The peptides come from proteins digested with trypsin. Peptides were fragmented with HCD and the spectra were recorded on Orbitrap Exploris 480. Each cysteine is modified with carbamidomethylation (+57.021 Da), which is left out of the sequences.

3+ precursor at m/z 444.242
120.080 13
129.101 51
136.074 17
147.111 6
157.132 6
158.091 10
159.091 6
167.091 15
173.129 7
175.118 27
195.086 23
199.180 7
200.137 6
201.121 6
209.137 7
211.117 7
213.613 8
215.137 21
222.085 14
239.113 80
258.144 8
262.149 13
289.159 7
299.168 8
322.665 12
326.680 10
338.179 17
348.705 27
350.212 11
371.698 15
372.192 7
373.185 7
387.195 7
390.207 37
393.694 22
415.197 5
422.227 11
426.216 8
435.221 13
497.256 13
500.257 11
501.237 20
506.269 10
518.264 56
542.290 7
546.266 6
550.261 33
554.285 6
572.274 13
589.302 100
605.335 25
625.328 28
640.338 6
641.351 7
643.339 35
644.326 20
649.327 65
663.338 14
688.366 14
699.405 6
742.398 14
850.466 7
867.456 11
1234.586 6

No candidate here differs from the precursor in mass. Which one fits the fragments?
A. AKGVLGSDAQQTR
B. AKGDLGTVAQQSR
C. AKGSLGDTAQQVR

B. Ion matches (b and y): 2 for A, 11 for B and 2 for C.

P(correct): 98%
Peak annotations: b3-H2O^2+ (120.080), y1-NH3 (158.091), y1 (175.118), b2 (200.137), int(GTV) (258.144), y2 (262.149), int(VAQ) (299.168), b4 (372.192), y3-NH3 (373.185), y3 (390.207), y4-H2O (500.257), y4-NH3 (501.237), y4 (518.264), b6 (542.290), y5-NH3 (572.274), y5 (589.302), b7-H2O (625.328), b7 (643.339), y6 (688.366), b8 (742.398)